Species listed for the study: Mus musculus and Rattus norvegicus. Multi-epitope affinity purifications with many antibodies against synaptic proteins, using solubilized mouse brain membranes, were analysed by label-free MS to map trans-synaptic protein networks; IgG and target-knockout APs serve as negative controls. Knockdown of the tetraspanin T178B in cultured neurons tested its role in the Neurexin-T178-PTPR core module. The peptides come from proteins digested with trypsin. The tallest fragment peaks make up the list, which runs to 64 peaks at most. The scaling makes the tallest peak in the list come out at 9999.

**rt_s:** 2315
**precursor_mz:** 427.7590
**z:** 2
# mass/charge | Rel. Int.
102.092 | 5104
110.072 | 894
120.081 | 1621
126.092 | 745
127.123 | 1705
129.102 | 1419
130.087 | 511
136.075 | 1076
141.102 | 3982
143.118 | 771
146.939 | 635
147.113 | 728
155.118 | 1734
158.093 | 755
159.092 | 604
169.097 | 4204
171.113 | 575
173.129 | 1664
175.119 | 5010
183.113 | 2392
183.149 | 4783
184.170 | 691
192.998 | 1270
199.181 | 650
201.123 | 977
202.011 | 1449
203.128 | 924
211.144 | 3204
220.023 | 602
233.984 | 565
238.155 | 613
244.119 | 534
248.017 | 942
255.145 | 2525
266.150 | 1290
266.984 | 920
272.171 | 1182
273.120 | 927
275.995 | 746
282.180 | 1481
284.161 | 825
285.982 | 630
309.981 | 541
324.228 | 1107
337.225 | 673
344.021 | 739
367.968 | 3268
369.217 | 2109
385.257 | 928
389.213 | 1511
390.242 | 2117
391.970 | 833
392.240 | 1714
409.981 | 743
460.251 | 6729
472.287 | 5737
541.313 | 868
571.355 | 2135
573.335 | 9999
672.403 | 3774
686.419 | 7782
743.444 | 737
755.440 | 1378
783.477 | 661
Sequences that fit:
- APLLAVDR, 99%
Formula: C38H67N11O11
Precursor error: +1.5 ppm
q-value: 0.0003
Precursor neutral mass: 853.503 Da
Annotated peaks: 175.12 -> y1 +R; 389.21 -> y3 +VD; 460.25 -> y4 +A; 573.34 -> y5 +L; 686.42 -> y6 +L; 783.48 -> y7 +P; 392.24 -> y7^2+; 169.10 -> b2 +AP; 282.18 -> b3 +L; 158.09 -> y1-NH3; 273.12 -> y2-NH3; 141.10 -> a2; 324.23 -> int PLL